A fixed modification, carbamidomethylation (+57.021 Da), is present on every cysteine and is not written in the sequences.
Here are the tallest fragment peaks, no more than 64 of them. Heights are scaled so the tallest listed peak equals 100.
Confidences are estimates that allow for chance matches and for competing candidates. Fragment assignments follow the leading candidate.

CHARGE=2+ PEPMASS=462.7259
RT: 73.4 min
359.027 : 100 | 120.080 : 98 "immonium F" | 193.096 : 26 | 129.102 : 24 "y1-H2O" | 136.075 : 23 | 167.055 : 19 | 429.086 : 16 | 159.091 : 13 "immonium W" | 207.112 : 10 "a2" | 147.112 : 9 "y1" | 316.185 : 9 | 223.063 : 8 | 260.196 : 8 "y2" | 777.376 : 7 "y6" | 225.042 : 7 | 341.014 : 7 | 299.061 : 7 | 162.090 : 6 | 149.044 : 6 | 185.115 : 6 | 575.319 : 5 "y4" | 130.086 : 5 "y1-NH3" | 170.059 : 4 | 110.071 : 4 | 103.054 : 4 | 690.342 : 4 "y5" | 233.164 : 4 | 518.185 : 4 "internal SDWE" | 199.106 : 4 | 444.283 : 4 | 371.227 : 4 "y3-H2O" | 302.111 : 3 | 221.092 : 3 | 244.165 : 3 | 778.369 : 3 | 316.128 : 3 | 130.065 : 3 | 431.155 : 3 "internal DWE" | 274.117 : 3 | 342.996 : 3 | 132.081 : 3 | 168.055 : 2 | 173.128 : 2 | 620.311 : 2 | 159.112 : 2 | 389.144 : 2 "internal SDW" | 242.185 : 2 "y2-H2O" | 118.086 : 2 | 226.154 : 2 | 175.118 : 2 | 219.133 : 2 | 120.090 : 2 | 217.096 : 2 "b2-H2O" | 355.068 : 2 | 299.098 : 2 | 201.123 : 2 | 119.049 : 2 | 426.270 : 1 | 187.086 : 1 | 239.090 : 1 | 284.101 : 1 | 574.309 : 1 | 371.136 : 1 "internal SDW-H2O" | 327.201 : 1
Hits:
1. FSDWELK: 95%
Elemental formula: C44H61N9O13 | Calculated monoisotopic mass: 923.4389 Da | Explained intensity: 38% | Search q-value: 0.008 | Protein match: proline--tRNA ligase (DASC09_036560, A0AAV5QP41) | Order not shown by the fragments: W4-E5

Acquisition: organism=Saccharomycopsis capsularis. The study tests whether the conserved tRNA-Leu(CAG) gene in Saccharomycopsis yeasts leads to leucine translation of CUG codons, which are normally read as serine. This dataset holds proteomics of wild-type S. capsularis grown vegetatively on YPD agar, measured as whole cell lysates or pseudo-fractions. Digestion: trypsin. Instrument: Q Exactive, HCD.